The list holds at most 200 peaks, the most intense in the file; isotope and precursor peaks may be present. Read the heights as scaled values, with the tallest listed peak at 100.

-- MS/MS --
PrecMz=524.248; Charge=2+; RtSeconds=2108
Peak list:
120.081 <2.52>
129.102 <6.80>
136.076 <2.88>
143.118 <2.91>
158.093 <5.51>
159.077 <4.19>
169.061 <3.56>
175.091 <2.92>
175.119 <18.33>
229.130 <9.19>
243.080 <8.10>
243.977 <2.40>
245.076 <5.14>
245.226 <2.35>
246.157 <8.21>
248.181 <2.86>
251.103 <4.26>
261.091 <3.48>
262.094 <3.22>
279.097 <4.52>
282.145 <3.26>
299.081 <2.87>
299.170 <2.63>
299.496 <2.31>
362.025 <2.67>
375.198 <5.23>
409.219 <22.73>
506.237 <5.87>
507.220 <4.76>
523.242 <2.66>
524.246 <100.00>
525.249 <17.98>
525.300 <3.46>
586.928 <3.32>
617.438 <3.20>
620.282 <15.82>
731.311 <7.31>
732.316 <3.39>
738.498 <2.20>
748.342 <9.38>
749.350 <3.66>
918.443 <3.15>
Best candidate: EGLQNMEAR (almost certain)
Molecular formula: C41H70N14O16S
Calculated monoisotopic mass: 1046.4815 Da
Intensity explained: 67%
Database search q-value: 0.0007
Species: Homo sapiens
Precursor neutral mass: 1046.481 Da
Annotated peaks: 158.093 y1-NH3 | 159.077 a2 | 169.061 b2-H2O | 175.119 y1 | 229.130 y2-NH3 | 243.080 ME-H2O internal | 246.157 y2 | 261.091 ME internal | 282.145 b3-H2O | 299.170 GLQ internal | 375.198 y3 | 506.237 y4 | 524.246 parent^2+ | 620.282 y5 | 731.311 y6-NH3 | 732.316 y6-NH3 M+1 | 748.342 y6 | 749.350 y6 M+1 | 918.443 y8

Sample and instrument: Origin (species): Homo sapiens. Experimental condition: strain: LNCaP; material: nuclear lysate. Digestion enzyme: trypsin. The mass spectrometer used was Orbitrap Exploris 480, with HCD as the fragmentation method.